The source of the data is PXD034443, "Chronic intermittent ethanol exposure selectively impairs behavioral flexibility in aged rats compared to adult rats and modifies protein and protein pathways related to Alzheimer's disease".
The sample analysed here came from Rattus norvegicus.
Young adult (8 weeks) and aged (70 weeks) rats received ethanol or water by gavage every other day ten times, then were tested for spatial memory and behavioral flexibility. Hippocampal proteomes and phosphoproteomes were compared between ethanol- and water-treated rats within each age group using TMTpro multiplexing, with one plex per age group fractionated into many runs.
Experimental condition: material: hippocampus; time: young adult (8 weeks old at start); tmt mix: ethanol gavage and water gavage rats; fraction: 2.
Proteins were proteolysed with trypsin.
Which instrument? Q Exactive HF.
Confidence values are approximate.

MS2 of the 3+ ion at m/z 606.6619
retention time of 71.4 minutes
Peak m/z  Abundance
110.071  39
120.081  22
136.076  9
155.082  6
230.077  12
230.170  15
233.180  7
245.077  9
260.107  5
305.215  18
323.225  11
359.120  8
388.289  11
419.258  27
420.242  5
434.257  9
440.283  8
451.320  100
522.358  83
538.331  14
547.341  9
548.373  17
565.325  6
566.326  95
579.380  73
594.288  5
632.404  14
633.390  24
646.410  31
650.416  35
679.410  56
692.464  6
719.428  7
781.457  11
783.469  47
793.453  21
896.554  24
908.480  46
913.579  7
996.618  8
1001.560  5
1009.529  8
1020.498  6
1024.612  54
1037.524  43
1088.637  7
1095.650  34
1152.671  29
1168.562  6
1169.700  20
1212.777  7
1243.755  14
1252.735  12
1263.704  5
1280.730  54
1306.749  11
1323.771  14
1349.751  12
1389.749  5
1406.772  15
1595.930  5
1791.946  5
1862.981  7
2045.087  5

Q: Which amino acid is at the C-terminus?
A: It is lysine (K).

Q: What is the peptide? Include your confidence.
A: [TMTpro]-NFINDEMQAK[TMTpro] (0.99)

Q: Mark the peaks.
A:
immonium F: 120.081
int ND: 230.077
int DE: 245.077
int MQ: 260.107
intact tag: 305.215
int NDE: 359.120
b1: 419.258
y1: 451.320
y2: 522.358
a2: 538.331
b2: 566.326
y3-H2O: 632.404
y3-NH3: 633.390
y3: 650.416
b3: 679.410
y4: 781.457
b4: 793.453
b5: 908.480
a6: 1009.529
b6-NH3: 1020.498
b6: 1037.524
b7: 1168.562

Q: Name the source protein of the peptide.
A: Protein-L-isoaspartate O-methyltransferase domain-containing protein 1 (Pcmtd1, A0A8I5YBY9), residues 264 to 273.